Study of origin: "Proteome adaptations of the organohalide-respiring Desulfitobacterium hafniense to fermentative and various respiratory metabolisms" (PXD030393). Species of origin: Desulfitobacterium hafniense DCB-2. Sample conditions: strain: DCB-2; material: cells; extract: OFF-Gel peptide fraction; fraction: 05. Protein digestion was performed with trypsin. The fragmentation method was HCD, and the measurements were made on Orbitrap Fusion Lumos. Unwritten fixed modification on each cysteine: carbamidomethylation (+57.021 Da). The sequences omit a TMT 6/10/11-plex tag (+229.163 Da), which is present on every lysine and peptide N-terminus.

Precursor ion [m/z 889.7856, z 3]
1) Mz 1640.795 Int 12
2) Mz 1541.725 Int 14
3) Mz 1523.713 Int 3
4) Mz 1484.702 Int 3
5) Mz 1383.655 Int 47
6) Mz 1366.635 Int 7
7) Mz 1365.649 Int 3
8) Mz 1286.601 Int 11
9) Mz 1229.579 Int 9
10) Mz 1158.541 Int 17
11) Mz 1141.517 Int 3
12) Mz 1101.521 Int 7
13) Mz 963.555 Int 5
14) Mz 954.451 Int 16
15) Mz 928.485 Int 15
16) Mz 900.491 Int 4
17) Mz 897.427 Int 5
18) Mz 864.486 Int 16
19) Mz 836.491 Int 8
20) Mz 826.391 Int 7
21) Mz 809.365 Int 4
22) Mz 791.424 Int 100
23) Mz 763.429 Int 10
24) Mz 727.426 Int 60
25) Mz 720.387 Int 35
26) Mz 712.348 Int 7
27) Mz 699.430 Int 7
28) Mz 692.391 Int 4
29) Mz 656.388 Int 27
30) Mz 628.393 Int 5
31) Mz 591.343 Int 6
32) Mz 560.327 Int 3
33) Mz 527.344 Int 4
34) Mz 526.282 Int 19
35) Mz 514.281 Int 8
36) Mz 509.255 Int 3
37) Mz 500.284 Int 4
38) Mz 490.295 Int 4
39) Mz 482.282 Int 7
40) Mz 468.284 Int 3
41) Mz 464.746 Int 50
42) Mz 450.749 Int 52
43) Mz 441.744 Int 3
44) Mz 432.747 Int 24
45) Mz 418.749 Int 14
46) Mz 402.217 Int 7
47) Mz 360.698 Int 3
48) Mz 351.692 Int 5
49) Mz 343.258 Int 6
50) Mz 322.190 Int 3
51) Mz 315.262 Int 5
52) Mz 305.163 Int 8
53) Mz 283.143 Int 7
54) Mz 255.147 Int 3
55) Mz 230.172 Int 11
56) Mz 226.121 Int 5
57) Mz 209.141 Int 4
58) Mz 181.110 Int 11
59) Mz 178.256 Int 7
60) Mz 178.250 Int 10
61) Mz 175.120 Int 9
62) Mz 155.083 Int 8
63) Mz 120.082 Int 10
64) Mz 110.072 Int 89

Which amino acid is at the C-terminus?
R, that is, arginine.

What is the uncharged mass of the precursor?
It comes to 2666.335 Da, via (m/z − 1.00728) × 3.

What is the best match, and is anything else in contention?
LM[Oxidation]TEAHVVGTPGAGFGANGEGFFR (0.99)

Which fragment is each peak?
175.120 y1+; 322.190 y2+; 526.282 y4+; 712.348 y6+; 826.391 y7+; 897.427 y8+; 954.451 y9+; 1101.521 y10+; 1158.541 y11+; 1229.579 y12+; 1286.601 y13+; 1383.655 y14+; 1484.702 y15+; 1541.725 y16+; 1640.795 y17+; 343.258 b1+; 490.295 b2+; 591.343 b3+; 720.387 b4+; 791.424 b5+; 928.485 b6+; 464.746 b6++; 514.281 b7++; 305.163 y2-NH3+; 509.255 y4-NH3+; 809.365 y7-NH3+; 1141.517 y11-NH3+; 1365.649 y14-H2O+; 1366.635 y14-NH3+; 1523.713 y16-H2O+; 527.344 b3-CH4SO+; 656.388 b4-CH4SO+; 727.426 b5-CH4SO+; 864.486 b6-CH4SO+; 963.555 b7-CH4SO+; 315.262 a1+; 692.391 a4+; 763.429 a5+; 900.491 a6+; 155.083 int PG; 226.121 int PGA; 283.143 int PGAG; 110.072 immonium H; 120.082 immonium F; 230.172 whole tag

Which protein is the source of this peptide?
LL-diaminopimelate aminotransferase (dapL, Q18T09), residues 366 to 389.

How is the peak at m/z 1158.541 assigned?
That peak, m/z 1158.541, is y11+: the last 11 residues (GFGANGEGFFR), charge 1+.